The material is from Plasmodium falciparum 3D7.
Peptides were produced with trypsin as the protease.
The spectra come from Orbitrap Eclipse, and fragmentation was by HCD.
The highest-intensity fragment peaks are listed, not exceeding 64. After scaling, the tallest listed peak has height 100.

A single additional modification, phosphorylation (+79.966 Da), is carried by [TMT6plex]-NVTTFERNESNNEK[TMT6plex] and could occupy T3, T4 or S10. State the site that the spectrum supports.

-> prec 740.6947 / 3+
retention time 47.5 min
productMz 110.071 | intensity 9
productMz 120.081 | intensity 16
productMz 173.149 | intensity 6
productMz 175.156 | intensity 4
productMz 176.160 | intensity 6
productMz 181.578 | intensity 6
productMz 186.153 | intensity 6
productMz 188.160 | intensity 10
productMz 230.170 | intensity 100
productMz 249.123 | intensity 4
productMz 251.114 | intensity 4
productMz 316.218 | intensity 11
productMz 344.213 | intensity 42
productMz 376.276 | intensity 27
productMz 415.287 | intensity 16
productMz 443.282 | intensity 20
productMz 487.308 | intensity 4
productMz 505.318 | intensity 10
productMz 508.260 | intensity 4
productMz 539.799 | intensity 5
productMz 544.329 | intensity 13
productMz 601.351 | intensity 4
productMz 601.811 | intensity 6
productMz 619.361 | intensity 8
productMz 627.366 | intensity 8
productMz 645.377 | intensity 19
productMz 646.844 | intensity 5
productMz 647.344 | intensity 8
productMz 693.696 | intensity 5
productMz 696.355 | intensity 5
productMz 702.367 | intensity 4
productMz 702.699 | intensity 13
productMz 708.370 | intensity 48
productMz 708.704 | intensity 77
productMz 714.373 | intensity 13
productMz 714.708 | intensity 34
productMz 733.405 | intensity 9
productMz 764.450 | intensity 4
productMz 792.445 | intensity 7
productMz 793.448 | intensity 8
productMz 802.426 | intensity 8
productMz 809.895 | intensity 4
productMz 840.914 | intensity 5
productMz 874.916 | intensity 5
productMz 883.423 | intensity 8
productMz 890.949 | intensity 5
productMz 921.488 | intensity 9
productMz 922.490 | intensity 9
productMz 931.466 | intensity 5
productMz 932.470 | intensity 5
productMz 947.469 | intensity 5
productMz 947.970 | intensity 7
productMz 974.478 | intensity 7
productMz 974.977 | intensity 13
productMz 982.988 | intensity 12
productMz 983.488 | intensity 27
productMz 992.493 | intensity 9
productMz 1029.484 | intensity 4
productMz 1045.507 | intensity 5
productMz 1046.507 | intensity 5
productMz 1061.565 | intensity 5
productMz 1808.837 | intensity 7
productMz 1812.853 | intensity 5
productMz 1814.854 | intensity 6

There is a fit between b4 at 645.377, b5 at 792.445 and b6 at 921.488 and S10, and none between b4 at 645.377, b5 at 792.445 and b6 at 921.488 and T4. The assignment to S10 agrees with b3 at 544.329, b4 at 645.377 and b6 at 921.488, while the assignment to T3 does not. It sits on S10: [TMT6plex]-NVTTFERNES[Phospho]NNEK[TMT6plex].

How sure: almost certain
Peak assignments: 120.08: imm. F, 230.17: tag ion, 316.22: a1, 344.21: b1, 376.28: y1, 415.29: a2, 443.28: b2, 487.31: y2-H2O, 505.32: y2, 544.33: b3, 601.35: y3-H2O, 619.36: y3, 627.37: b4-H2O, 645.38: b4, 733.41: y4, 764.45: a5, 792.45: b5, 802.43: y5-H3PO4, 921.49: b6, 922.49: b6 13C, 931.47: y6-H3PO4, 932.47: y6-H3PO4 13C, 1045.51: y7-H3PO4, 1046.51: y7-H3PO4 13C